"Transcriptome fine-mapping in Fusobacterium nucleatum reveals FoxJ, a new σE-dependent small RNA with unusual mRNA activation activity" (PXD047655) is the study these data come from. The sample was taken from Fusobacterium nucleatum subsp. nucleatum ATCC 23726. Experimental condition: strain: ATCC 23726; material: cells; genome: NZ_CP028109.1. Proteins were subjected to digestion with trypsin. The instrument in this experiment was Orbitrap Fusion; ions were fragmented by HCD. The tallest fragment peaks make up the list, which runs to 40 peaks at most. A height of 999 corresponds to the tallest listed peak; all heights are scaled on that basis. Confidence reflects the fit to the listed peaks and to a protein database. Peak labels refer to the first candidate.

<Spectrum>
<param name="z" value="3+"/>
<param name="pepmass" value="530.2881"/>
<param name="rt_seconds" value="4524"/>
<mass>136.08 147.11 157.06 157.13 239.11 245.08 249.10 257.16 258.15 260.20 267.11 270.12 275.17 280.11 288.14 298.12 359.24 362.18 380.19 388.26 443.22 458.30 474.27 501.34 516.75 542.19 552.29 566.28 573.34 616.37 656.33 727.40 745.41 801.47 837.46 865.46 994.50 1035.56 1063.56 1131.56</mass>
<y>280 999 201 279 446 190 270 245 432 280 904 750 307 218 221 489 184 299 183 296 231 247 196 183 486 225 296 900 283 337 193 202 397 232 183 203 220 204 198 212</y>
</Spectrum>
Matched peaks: 147.11 = y1 +K, 260.20 = y2 +L, 458.30 = y4 +PT, 267.11 = b2 +HE, 380.19 = b3 +L, 443.22 = b7^2, 516.75 = b8^2 +F, 1131.56 = b9 +V, 566.28 = b9^2, 249.10 = b2-H2O, 362.18 = b3-H2O, 656.33 = b11-H2O^2, 239.11 = a2, 136.08 = imm(Y)
Ranked matches: {"HELYADRFVPTLK": "confident, 99%"}
Modified residues: none; Mass error: +1.0 ppm; Cleavages seen: 7 of 12; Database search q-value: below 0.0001; Source protein: Metallo-beta-lactamase domain protein (HMPREF0397_1738, D5REV3); Position in protein: 106-118